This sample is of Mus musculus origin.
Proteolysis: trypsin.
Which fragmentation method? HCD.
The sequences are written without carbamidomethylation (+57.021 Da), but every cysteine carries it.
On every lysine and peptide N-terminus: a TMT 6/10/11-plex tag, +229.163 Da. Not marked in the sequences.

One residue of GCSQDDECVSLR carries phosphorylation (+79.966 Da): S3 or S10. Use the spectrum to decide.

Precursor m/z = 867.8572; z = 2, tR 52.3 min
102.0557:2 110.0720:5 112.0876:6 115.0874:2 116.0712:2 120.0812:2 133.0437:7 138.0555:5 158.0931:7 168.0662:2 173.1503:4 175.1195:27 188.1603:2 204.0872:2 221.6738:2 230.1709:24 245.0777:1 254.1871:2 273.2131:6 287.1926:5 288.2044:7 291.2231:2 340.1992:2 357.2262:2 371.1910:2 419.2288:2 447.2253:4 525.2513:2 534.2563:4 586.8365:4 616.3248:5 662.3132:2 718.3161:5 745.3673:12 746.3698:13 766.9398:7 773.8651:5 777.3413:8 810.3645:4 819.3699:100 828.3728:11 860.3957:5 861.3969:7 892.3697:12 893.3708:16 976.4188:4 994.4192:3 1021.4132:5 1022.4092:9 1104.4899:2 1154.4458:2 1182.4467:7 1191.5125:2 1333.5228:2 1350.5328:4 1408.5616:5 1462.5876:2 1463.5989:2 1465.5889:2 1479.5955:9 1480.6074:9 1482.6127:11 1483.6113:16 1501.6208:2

The ions b5 at 777.3413, b6 at 892.3697 and b7 at 1021.4132 fit S10 and not S3. Assigned site S10: GCSQDDECVS[+79.9663]LR.

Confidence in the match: secure, 99%
Interpreted peaks: y1 = 175.1195, y2 = 288.2044, b1 = 287.1926, b2 = 447.2253, b3 = 534.2563, b4 = 662.3132, b5 = 777.3413, b6 = 892.3697, b7 = 1021.4132, y1-NH3 = 158.0931, y3-H3PO4 = 357.2262, y5-H3PO4 = 616.3248, y6-H3PO4 = 745.3673, y7-H3PO4 = 860.3957, a2 = 419.2288, E immonium = 102.0557, R-NH3 immonium = 112.0876, C(cam) immonium = 133.0437, tag ion = 230.1709